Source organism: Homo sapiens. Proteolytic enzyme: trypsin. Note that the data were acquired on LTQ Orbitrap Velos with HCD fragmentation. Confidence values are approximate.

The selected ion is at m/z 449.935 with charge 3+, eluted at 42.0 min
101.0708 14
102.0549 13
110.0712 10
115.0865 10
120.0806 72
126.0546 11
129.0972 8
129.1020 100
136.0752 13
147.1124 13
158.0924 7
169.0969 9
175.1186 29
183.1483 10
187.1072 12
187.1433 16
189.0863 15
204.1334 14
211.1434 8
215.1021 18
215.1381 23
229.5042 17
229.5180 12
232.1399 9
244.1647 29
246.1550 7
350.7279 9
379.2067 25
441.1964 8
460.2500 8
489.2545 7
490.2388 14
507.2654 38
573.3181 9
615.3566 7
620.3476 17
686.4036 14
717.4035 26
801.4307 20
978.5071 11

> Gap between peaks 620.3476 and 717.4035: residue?
The gap amounts to 97.0559; the matching residue is proline (P) at residue mass 97.0528.

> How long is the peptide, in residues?
11 residues.

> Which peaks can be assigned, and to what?
Q immonium at 101.0708, F immonium at 120.0806, y1-NH3 at 158.0924, y1 at 175.1186, y2 at 232.1399, y3 at 379.2067, y4-H2O at 489.2545, y4-NH3 at 490.2388, y4 at 507.2654, y5 at 620.3476, y6 at 717.4035, y8 at 978.5071

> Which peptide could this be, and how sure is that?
{"IKKNFPLQFGR": 0.98}

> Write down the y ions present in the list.
y1, y2, y3, y4, y5, y6 and y8.

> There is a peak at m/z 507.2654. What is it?
m/z 507.2654, ion y4, the last 4 residues (QFGR), charge 1+.

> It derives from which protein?
CWF19-like protein 1 (CWF19L1, Q69YN2), residues 481 to 491.